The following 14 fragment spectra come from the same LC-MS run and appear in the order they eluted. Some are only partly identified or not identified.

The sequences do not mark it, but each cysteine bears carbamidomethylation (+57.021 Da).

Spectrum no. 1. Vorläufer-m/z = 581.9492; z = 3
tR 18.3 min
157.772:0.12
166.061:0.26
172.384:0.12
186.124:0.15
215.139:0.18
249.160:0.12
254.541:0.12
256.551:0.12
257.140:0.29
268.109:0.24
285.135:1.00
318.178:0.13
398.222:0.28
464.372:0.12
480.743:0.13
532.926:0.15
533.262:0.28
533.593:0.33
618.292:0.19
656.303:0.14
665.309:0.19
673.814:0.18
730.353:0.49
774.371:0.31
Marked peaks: 318.18 y3+ +GNK, 618.29 y6+ +DAN, 774.37 y8+ +GV, 673.81 y13++, 730.35 y14++ +I, 532.93 y15+++ +H, 285.14 b2+ +FH, 398.22 b3+ +I, 656.30 b5+ +EE, 665.31 y13-NH3++, 257.14 a2+, 186.12 int. GK, 533.26 y15+++ M+1, 533.59 y15+++ M+2
Potential peptides:
1. FHIEEEGKGVDANGNK 0.90
Mass error: +1.9 ppm; Bonds covered: 7 of 15; Observed mass: 1742.826 Da

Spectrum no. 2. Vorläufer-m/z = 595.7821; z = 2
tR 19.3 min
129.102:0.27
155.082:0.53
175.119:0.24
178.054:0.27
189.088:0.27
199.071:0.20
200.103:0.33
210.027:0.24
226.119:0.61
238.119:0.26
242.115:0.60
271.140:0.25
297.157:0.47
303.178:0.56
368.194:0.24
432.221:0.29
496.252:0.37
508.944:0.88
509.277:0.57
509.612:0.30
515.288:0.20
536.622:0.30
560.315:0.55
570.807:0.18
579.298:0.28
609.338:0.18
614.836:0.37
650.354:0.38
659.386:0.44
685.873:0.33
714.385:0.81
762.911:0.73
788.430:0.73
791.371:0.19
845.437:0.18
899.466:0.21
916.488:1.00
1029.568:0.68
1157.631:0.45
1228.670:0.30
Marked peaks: 788.43 y7+, 845.44 y8+ +G, 129.10 y1-H2O+, 199.07 b2-H2O+, 189.09 a2+
Potential peptides:
1. DTEGNLDEVAK 0.60
2. something else 0.40
Observed mass: 1189.550 Da
Further peaks fit a co-eluting peptide: ASTPGAAAQIQEVKEQR, charge 3, m/z 595.32; its peaks: 175.12 y1+, 303.18 y2+, 432.22 y3+, 560.32 y4+, 659.39 y5+, 916.49 y7+, 1029.57 y8+, 1157.63 y9+, 1228.67 y10+

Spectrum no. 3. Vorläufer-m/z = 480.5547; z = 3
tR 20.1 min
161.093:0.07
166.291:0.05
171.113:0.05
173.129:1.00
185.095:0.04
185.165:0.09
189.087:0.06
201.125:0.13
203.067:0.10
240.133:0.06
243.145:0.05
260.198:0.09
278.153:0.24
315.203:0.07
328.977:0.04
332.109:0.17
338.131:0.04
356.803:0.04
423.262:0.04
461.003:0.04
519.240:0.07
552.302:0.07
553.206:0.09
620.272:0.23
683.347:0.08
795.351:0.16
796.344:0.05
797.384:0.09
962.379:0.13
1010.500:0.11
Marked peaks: 278.15 y2+ +MK, 553.21 y4+ +CD, 795.35 y6+ +NK, 519.24 y8++ +EI, 620.27 y10++ +SD, 201.13 b2+ +SL, 173.13 a2+, 203.07 int. SD, 243.15 int. NK, 332.11 int. SDE
Potential peptides:
1. SLSDEINKCDMK 0.90
Mass error: -0.7 ppm; Bonds covered: 5 of 11; Observed mass: 1438.642 Da
Further peaks fit a co-eluting peptide: STDKNVNMEYIK, charge 3, m/z 481.24; its peaks: 189.09 b2+, 260.20 y2+, 423.26 y3+, 552.30 y4+, 683.35 y5+, 797.38 y6+, 1010.50 y8+

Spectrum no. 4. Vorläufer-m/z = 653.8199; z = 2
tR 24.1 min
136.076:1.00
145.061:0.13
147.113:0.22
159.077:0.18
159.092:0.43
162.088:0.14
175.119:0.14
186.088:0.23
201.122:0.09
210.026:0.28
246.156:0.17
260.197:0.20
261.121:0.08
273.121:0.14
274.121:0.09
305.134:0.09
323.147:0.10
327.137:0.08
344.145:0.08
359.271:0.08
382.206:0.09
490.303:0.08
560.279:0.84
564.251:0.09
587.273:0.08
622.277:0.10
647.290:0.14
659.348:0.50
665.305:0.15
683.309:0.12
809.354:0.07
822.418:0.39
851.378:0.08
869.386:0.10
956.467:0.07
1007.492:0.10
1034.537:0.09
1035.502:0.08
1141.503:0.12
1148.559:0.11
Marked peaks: 147.11 y1+ +K, 260.20 y2+ +I, 359.27 y3+ +V, 490.30 y4+ +M, 1034.54 y9+, 1148.56 y10+ +N, 159.08 b2+ +SA, 273.12 b3+ +N
Potential peptides:
1. SANDNDTVMVIK 0.99
Mass error: +1.4 ppm; Bonds covered: 6 of 11; Observed mass: 1305.625 Da

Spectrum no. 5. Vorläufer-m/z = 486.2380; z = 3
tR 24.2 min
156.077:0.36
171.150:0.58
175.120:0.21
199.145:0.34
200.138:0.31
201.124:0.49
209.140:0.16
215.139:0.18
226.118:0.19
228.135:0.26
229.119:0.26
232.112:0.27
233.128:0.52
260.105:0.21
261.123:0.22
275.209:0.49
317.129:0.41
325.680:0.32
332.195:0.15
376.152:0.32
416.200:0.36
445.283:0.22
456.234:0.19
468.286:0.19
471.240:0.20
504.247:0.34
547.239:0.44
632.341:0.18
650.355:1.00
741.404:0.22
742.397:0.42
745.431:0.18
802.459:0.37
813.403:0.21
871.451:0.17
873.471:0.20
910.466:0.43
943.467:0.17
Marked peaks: 275.21 y2+ +KK, 650.36 y5+ +PYD, 325.68 y5++, 813.40 y6+ +Y, 910.47 y7+ +P, 260.11 b2+ +VC, 416.20 b4+ +VG, 547.24 b5+ +M, 632.34 y5-H2O+, 232.11 a2+, 317.13 int. CVG, 376.15 int. PYD, 504.25 int. PYDK
Potential peptides:
1. VCVGMPYPYDKK 0.98
Mass error: +2.1 ppm; Bonds covered: 6 of 11; Observed mass: 1455.692 Da

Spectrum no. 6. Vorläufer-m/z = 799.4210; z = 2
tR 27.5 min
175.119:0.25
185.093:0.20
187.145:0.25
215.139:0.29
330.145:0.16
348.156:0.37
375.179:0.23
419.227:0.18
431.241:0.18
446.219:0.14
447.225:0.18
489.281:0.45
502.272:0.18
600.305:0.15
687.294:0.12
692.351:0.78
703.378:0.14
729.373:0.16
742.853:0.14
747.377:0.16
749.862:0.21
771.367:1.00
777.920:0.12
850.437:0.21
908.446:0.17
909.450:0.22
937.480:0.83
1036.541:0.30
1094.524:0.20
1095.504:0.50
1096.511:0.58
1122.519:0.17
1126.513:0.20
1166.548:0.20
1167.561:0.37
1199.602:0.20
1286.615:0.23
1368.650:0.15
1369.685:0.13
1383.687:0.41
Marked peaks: 489.28 y4+, 703.38 y6+ +VD, 850.44 y7+ +F, 937.48 y8+ +S, 1036.54 y9+ +V, 1199.60 y10+ +Y, 600.31 y10++, 1286.62 y11+ +S, 1383.69 y12+ +P, 692.35 y12++, 215.14 b2+ +IT, 187.15 a2+, 330.15 int. PSY-H2O, 348.16 int. PSY, 447.23 int. PSYV
Potential peptides:
1. ITPSYVSFVDGERK 0.99
Mass error: +7.9 ppm; Bonds covered: 8 of 13; Observed mass: 1596.827 Da

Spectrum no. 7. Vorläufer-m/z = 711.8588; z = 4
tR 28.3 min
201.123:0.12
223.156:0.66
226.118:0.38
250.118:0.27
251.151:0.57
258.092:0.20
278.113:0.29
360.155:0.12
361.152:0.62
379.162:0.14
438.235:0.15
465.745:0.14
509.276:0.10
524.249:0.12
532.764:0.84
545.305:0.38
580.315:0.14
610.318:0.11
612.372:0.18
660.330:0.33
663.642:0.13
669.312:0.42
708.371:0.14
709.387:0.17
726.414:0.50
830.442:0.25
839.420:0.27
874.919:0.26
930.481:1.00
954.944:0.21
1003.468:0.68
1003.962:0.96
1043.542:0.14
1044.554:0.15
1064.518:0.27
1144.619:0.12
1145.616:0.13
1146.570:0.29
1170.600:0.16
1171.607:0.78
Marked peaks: 545.31 y5+, 660.33 y6+ +D, 830.44 y8+ +GL, 1146.57 y11+ +STQ, 874.92 y16++, 954.94 y17++ +C, 1003.47 y18++ +P, 669.31 y18+++, 612.37 b6+, 726.41 b7+ +N, 709.39 b7-NH3+, 1003.96 y18++ M+1
Potential peptides:
1. VDKGLVNIPCTDEEKSTQGLDGLAER 0.90
Mass error: +3.2 ppm; Bonds covered: 9 of 25; Observed mass: 2843.406 Da

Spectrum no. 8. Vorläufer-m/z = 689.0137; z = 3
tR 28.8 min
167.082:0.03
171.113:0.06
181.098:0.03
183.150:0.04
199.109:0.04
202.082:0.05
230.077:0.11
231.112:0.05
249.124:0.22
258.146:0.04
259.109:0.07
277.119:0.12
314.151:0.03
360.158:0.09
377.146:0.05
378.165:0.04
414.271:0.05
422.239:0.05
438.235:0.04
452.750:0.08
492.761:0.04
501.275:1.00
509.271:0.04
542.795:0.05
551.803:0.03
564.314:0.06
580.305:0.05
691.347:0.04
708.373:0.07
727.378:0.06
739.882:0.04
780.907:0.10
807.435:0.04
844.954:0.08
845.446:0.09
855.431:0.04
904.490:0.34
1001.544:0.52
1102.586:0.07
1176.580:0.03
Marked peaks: 1176.58 y10+, 739.88 y13++ +SSK, 844.95 y15++ +PL, 230.08 b2+ +ND, 377.15 b3+ +F, 202.08 a2+
Potential peptides:
1. NDFPLSSKFELEHSSISK 0.60
2. something else 0.40
Observed mass: 2064.019 Da
Further peaks fit a co-eluting peptide: EFTPPVQAAYQK, charge 2, m/z 689.86; its peaks: 277.12 b2+, 378.17 b3+, 438.24 y3+, 509.27 y4+, 580.31 y5+, 807.44 y7+, 904.49 y8+, 1001.54 y9+, 1102.59 y10+

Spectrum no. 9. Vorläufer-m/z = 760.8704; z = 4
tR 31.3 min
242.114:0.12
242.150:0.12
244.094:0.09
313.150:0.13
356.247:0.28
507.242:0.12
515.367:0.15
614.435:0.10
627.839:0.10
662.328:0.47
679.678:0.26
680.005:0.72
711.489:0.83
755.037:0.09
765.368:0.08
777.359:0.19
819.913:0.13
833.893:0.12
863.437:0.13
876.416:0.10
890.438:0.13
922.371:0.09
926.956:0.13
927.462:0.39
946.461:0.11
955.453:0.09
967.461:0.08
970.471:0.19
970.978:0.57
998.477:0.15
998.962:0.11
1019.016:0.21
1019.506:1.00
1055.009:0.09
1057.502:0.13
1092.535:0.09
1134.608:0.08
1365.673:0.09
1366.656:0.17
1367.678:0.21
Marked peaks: 515.37 y4+, 614.44 y5+ +V, 711.49 y6+ +P, 356.25 y6++
Potential peptides:
1. SSQDYM[Oxidation]NNELTYGAHNYDPIPVVLKR 0.60
2. something else 0.40
Observed mass: 3039.452 Da

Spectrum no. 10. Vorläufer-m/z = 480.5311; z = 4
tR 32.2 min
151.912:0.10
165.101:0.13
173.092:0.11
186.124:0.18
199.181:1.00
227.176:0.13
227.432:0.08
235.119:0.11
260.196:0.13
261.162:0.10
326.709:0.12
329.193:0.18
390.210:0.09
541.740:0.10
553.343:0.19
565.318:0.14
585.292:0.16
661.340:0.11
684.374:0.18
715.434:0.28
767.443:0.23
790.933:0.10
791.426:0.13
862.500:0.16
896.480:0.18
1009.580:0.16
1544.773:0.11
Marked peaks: 260.20 y2+ +LK, 553.34 y5+ +HGV, 326.71 y6++ +V, 767.44 y7+ +D, 896.48 y8+ +E, 1009.58 y9+ +L, 227.18 b2+ +II, 199.18 a2+
Potential peptides:
1. IIIDNKNVLEDVHGVLK 0.90
Mass error: +3.4 ppm; Bonds covered: 7 of 16; Observed mass: 1918.095 Da

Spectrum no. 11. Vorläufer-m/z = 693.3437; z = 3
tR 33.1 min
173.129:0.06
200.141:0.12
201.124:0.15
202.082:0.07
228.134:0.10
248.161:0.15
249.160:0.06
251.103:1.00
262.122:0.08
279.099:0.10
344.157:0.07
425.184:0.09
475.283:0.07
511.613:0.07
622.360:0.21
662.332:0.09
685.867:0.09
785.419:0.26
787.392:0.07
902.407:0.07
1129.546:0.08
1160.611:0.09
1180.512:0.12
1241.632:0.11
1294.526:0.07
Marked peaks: 248.16 y2+ +TK, 475.28 y4+ +NI, 622.36 y5+ +F, 785.42 y6+ +Y, 1241.63 y10+, 279.10 b2+ +DY, 1180.51 b10+, 251.10 a2+, 200.14 int. NI-CO, 202.08 int. NS, 228.13 int. NI, 425.18 int. YFN
Potential peptides:
1. DYNSTQKLDDIYFNITK 0.90
Mass error: +4.3 ppm; Bonds covered: 7 of 16; Observed mass: 2077.009 Da

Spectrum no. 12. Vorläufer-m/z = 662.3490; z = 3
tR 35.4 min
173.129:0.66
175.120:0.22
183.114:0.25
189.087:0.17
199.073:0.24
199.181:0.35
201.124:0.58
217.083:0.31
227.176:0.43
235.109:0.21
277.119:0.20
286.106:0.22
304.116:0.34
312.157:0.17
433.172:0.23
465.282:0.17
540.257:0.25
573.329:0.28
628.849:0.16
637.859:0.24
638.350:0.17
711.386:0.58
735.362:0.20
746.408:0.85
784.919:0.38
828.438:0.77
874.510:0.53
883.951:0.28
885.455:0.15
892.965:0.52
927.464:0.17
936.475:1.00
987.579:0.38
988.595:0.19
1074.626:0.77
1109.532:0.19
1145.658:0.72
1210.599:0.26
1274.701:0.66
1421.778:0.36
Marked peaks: 175.12 y1+ +R, 746.41 y6+, 874.51 y7+ +K, 987.58 y8+ +L, 1074.63 y9+ +S, 1145.66 y10+ +A, 573.33 y10++, 1274.70 y11+ +E, 637.86 y11++, 1421.78 y12+ +F, 711.39 y12++, 784.92 y13++ +F, 828.44 y14++ +S, 892.97 y15++ +E, 936.48 y16++ +S, 201.12 b2+ +IS, 628.85 y11-H2O++, 883.95 y15-H2O++, 927.46 y16-H2O++, 183.11 b2-H2O+, 312.16 b3-H2O+, 173.13 a2+, 189.09 int. SE-CO, 199.07 int. SE-H2O, 199.18 int. IL-CO, 217.08 int. SE, 227.18 int. IL, 235.11 int. SF, 277.12 int. FE, 286.11 int. SES-H2O, 304.12 int. SES
Potential peptides:
1. ISESFFEASLKSEEILR 0.99
Mass error: +5.0 ppm; Bonds covered: 12 of 16; Observed mass: 1984.025 Da

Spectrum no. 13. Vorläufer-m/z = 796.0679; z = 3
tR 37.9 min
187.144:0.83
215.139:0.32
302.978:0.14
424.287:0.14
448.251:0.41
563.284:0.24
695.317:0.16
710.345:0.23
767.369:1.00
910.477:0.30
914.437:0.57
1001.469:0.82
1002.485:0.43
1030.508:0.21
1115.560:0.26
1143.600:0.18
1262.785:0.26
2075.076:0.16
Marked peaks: 448.25 y4+, 563.28 y5+ +D, 710.35 y6+ +F, 767.37 y7+ +G, 914.44 y8+ +F, 1001.47 y9+ +S, 215.14 b2+ +TI, 1030.51 b10+, 1143.60 b11+ +I, 187.14 a2+
Potential peptides:
1. TIDGDLKSEAIEISFGFDTATR 0.90
Mass error: +5.0 ppm; Bonds covered: 9 of 21; Observed mass: 2385.182 Da

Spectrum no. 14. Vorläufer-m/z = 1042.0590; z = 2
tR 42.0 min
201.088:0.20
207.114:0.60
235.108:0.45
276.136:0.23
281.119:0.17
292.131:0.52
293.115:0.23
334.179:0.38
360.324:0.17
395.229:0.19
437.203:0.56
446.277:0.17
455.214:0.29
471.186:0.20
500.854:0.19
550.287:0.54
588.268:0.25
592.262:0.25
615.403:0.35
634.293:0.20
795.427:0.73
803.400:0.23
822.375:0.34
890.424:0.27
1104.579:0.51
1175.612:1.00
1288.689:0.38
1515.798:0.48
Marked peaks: 446.28 y4+, 1104.58 y10+, 1175.61 y11+ +A, 1288.69 y12+ +I, 1515.80 y14+ +NL, 455.21 b4+, 795.43 b7+ +INL, 207.11 b2-H2O+, 437.20 b4-H2O+, 550.29 b5-H2O+
Potential peptides:
1. [Gln->pyro-Glu]-QIETINLIASENLTNTAVR 0.90
Mass error: +3.7 ppm; Bonds covered: 6 of 18; Observed mass: 2082.103 Da

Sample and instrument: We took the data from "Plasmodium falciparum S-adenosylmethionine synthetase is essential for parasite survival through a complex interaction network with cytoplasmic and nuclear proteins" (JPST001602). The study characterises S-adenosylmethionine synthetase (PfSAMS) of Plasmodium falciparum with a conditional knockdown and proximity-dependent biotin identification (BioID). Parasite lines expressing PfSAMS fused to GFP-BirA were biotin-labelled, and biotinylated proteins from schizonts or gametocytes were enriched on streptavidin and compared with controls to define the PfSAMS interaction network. Peptides were generated by digestion with trypsin. The spectra were recorded with HCD fragmentation.